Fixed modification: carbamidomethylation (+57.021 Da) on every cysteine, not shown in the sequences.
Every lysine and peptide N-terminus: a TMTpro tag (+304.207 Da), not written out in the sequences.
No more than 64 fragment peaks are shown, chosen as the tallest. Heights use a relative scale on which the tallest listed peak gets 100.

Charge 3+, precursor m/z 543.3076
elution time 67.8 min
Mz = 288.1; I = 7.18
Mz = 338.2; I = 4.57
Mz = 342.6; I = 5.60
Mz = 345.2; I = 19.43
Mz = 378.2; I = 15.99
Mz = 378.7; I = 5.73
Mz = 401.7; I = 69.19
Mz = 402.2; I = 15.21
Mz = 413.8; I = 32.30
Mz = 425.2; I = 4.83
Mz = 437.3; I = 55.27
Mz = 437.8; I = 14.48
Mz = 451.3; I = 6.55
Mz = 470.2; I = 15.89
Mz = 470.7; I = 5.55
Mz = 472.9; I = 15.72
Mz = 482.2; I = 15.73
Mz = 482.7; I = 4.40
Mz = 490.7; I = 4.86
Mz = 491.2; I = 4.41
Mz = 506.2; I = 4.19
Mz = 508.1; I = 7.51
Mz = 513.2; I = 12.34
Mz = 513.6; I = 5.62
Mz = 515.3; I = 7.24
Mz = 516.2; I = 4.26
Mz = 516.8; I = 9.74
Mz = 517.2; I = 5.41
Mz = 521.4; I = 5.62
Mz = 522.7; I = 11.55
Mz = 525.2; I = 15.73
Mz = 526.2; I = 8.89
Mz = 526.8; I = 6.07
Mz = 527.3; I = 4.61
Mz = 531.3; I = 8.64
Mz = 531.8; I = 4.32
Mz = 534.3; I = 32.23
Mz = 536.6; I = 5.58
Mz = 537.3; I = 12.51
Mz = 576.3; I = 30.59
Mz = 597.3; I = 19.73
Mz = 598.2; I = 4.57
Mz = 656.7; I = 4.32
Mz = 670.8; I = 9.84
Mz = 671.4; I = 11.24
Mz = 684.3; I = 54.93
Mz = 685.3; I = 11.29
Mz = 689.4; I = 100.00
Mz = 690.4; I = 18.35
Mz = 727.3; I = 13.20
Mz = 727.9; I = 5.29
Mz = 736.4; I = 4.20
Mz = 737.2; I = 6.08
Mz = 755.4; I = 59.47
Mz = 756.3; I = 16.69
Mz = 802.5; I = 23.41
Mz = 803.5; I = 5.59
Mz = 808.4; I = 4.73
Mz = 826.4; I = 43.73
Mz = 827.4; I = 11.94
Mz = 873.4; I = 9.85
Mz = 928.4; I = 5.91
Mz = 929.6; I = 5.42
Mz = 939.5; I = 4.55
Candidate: AAELLAASDGHLR, probability 0.99
Mods: only the fixed ones
Molecular formula: C64[13C]7H119N19[15N]2O22
Monoisotopic mass: 1626.9014 Da
Intensity explained: 72%
Bonds covered: 10 of 12
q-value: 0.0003
Observed mass: 1626.901 Da
Fragment matches: y2 +LR = 288.1; y3 +H = 425.2; y4 +G = 482.2; y5 +D = 597.3; y6 +S = 684.3; y6^2 = 342.6; y7 +A = 755.4; y7^2 = 378.2; y8 +A = 826.4; y8^2 = 413.8; y9 +L = 939.5; y9^2 = 470.2; y10^2 +L = 526.8; b3 +AAE = 576.3; b4 +L = 689.4; b5 +L = 802.5; b5^2 = 401.7; b6 +A = 873.4; b6^2 = 437.3; b7^2 +A = 472.9; b8^2 +S = 516.8; b11^2 +DGH = 670.8; b12^2 +L = 727.3; y8-18 = 808.4; p-18^3 = 537.3; y5+i = 598.2; y6+i = 685.3; b4+i = 690.4; y7+i = 756.3; b5+i = 803.5; y8+i = 827.4

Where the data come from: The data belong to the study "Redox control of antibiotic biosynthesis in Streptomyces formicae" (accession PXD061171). The sample under study is from Streptomyces formicae. Experimental condition: material: whole-cell biomass; medium: SFM agar; time: 5 days growth. The proteins had been digested by trypsin. The instrument was Orbitrap Eclipse, and the fragmentation method was CID. The fragment scans are low resolution (about ±0.5 m/z).